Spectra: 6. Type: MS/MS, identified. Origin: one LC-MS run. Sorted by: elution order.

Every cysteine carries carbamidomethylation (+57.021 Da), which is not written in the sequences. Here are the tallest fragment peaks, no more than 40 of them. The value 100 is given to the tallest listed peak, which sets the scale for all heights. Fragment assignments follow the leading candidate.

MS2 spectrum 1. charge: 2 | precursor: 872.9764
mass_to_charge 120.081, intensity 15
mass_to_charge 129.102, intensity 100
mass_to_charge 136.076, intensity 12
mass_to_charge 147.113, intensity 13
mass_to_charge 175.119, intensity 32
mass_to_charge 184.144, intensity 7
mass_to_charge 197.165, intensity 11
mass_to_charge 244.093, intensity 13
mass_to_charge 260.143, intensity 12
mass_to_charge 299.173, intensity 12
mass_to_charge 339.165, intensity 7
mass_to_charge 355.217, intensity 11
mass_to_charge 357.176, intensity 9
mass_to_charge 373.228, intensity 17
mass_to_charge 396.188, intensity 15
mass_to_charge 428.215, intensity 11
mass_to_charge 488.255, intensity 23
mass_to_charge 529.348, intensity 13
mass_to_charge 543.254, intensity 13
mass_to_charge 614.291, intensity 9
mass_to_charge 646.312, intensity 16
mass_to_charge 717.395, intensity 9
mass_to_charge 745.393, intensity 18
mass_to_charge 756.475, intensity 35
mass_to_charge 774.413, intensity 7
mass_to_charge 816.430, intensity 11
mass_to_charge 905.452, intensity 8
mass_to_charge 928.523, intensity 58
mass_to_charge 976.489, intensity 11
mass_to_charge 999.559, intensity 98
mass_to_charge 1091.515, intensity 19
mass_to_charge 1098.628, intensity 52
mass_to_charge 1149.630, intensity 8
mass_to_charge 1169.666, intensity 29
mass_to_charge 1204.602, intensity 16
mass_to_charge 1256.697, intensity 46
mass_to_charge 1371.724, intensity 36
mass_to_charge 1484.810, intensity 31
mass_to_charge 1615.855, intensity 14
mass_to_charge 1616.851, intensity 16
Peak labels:
ion	m/z
y1+	175.119
internal AGD	244.093
b2+	260.143
internal AVAG	299.173
b3-H2O+	355.217
b3+	373.228
b4+	488.255
y5+	529.348
b11-NH3++	543.254
a7+	717.395
b7+	745.393
y7+	756.475
b8+	816.430
y9+	928.523
y10+	999.559
y11+	1098.628
y12+	1169.666
y13+	1256.697
y14+	1371.724
y15+	1484.810
y16+	1615.855
y16+ isotope	1616.851
Peptide matches:
* KMLDSAVAGDNIGALLR picked at isotope +1, probability 99%
Theoretical neutral mass: 1742.9349 Da | Explained intensity: 67%

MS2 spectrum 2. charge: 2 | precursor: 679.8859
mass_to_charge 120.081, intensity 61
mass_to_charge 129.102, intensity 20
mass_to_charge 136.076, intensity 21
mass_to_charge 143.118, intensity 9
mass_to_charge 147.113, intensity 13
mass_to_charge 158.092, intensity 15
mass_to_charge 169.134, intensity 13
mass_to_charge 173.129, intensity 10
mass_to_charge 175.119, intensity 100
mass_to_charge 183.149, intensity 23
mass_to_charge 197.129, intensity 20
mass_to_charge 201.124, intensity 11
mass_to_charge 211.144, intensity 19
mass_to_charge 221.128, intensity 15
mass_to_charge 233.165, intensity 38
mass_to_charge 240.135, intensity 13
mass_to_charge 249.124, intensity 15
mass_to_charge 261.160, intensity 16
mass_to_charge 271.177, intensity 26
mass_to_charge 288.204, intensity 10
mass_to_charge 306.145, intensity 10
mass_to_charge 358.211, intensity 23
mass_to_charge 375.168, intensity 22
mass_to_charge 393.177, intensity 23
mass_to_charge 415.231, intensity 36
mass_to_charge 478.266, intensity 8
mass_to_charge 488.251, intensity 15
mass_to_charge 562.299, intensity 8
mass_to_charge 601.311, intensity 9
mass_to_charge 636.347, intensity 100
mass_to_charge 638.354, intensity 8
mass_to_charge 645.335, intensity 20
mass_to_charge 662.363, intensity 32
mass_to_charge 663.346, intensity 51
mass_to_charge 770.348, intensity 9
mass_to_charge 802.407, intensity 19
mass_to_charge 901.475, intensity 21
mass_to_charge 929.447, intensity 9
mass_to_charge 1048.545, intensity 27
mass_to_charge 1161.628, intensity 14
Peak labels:
ion	m/z
F immonium	120.081
y1-NH3+	158.092
a2+	169.134
y1+	175.119
b2+	197.129
y2-NH3+	271.177
y2+	288.204
internal PLF	358.211
y7+	802.407
y8+	901.475
y9+	1048.545
y10+	1161.628
Peptide matches:
* VPLFVNEGDVLR picked at isotope +1, probability 90%
Theoretical neutral mass: 1356.7402 Da | Explained intensity: 37%

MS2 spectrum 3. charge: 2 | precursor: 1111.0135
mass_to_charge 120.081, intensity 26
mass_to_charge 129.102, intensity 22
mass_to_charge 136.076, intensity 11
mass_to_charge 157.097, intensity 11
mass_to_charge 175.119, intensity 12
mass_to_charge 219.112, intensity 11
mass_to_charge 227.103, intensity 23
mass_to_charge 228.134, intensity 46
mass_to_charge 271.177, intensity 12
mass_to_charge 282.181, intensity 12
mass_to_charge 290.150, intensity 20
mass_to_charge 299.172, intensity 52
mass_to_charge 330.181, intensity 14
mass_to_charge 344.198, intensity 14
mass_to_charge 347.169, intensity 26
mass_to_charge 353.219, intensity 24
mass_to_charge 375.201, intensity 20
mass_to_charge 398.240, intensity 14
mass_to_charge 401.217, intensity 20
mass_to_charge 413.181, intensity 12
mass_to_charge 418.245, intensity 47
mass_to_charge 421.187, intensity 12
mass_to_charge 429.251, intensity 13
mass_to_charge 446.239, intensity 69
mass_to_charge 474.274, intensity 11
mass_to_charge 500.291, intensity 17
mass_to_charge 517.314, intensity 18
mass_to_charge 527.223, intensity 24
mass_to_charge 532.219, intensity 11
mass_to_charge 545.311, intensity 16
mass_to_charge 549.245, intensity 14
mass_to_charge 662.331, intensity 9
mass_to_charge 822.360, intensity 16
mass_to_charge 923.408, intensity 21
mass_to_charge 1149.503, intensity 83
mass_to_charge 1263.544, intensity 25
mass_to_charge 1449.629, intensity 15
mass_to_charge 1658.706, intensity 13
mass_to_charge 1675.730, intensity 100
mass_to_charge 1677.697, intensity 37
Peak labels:
ion	m/z
F immonium	120.081
a2+	129.102
b2+	157.097
internal AF	219.112
internal PE	227.103
b3+	228.134
a4+	271.177
internal AAF	290.150
b4+	299.172
internal FVP	344.198
internal PEW	413.181
a5+	418.245
y3+	421.187
b5+	446.239
a6+	517.314
internal PEWN	527.223
y4-NH3+	532.219
b6+	545.311
y4+	549.245
y5+	662.331
y6+	822.360
y7+	923.408
y9+	1149.503
y10+	1263.544
y11+	1449.629
y13-NH3+	1658.706
y13+	1675.730
Peptide matches:
* GVAAFVPEWNPETCIQCNK picked at isotope +1, probability 99%
Theoretical neutral mass: 2219.0140 Da | Explained intensity: 76%

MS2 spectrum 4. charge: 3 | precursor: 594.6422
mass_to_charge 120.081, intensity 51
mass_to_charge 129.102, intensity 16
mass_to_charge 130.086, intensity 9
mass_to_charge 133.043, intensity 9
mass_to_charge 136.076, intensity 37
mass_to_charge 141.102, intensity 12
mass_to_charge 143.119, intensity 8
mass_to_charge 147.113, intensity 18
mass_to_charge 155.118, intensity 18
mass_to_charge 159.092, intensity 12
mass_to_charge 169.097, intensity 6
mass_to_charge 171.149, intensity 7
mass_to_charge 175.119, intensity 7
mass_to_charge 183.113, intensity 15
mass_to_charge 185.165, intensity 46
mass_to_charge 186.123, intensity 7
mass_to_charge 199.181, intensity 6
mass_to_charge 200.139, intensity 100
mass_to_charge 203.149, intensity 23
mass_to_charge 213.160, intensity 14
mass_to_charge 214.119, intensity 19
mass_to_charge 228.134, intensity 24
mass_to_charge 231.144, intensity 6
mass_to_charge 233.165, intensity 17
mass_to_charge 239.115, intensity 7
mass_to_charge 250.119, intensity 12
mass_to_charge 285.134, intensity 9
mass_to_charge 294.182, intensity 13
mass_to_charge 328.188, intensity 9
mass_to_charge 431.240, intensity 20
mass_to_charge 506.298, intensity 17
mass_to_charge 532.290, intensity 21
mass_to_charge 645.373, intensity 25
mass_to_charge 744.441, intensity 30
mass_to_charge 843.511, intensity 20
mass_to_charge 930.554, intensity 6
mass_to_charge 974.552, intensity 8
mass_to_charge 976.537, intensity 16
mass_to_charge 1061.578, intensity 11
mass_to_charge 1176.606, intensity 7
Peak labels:
ion	m/z
F immonium	120.081
y1-H2O+	129.102
y1-NH3+	130.086
Y immonium	136.076
y1+	147.113
internal IV-CO	185.165
internal VN-CO	186.123
a2+	200.139
internal IV	213.160
internal VN	214.119
b2+	228.134
internal TH	239.115
internal HF	285.134
y2+	294.182
y3+	431.240
y4+	532.290
y5+	645.373
y6+	744.441
y7+	843.511
y8+	974.552
y9+	1061.578
y10+	1176.606
Peptide matches:
* NIVNYDSMVVLTHFK picked at isotope +2, probability 85%
* something else, probability 15%
Theoretical neutral mass: 1778.9025 Da | Explained intensity: 71%

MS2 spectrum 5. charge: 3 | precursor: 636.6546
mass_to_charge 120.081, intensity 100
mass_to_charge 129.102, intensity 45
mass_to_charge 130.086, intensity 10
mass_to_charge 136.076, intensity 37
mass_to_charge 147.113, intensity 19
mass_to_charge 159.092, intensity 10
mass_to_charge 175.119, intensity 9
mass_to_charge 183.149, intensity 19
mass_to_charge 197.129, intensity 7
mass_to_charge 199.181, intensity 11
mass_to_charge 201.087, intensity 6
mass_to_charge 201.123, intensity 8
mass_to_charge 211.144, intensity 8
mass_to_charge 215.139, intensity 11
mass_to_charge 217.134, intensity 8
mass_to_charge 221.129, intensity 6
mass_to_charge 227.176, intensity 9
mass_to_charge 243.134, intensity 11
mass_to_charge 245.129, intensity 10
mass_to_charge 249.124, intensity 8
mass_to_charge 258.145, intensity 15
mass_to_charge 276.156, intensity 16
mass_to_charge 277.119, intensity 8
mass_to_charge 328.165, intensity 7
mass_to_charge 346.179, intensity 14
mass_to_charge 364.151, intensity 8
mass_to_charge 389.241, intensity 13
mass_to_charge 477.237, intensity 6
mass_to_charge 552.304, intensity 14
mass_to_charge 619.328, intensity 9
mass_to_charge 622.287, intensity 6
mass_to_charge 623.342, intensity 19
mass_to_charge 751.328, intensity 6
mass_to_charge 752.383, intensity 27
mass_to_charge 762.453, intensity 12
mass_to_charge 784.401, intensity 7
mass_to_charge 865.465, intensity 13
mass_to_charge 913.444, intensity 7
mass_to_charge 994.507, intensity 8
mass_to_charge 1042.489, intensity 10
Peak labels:
ion	m/z
F immonium	120.081
y1-H2O+	129.102
y1-NH3+	130.086
Y immonium	136.076
y1+	147.113
internal EA	201.087
internal EL-CO	215.139
internal PF-CO	217.134
internal FT-CO	221.129
internal EL	243.134
internal PF	245.129
internal FT	249.124
y2-H2O+	258.145
y2+	276.156
internal FE	277.119
internal PFT-H2O	328.165
internal PFT	346.179
internal EAY	364.151
y3+	389.241
internal LEAY	477.237
y4+	552.304
b5-H2O+	619.328
internal PFTFE	622.287
y5+	623.342
internal PFTFEE	751.328
y6+	752.383
b6+	784.401
y7+	865.465
b7+	913.444
y8+	994.507
b8+	1042.489
Peptide matches:
* KYPFTFEELEAYIEK picked at isotope +1, probability 99%
Theoretical neutral mass: 1905.9400 Da | Explained intensity: 84%

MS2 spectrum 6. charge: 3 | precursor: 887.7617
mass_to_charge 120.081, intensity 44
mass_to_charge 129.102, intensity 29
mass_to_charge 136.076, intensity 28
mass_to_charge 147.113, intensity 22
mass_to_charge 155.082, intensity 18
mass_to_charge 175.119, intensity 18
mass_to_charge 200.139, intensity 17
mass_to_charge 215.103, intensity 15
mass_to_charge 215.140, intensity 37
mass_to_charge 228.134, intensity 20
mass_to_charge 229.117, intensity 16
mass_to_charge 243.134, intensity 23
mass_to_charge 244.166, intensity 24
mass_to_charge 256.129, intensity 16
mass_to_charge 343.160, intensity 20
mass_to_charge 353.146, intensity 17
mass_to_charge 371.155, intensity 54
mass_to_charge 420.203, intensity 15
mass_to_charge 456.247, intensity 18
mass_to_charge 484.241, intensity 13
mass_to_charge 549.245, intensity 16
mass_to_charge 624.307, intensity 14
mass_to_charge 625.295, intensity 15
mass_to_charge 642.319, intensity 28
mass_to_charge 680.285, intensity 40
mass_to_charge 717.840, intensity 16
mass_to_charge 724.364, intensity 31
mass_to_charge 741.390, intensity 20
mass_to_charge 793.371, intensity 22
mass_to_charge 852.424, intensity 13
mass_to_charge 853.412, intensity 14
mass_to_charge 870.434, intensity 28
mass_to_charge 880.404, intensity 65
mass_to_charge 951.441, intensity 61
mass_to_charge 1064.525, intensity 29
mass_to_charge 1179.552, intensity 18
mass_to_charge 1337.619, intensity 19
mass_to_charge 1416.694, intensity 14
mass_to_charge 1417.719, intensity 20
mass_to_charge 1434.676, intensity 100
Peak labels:
ion	m/z
internal PG	155.082
y1+	175.119
a2+	200.139
internal VD	215.103
b2+	228.134
internal VE	229.117
internal PGT	256.129
internal NVE	343.160
internal PGTD	371.155
y3+	420.203
internal PGTDL	484.241
y4+	549.245
b7-H2O+	624.307
b7-NH3+	625.295
b7+	642.319
y5+	680.285
y13++	717.840
b8-NH3+	724.364
b8+	741.390
y6+	793.371
b9-H2O+	852.424
b9-NH3+	853.412
b9+	870.434
y7+	880.404
y8+	951.441
y9+	1064.525
y10+	1179.552
y12+	1337.619
y13+	1434.676
Peptide matches:
* QVGGSVNVEVDAAPGTDLASIMENMR picked at isotope +1, probability 99%
Theoretical neutral mass: 2659.2582 Da | Explained intensity: 74%

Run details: The peptides come from proteins digested with trypsin. Which instrument and fragmentation? Q Exactive HF and HCD.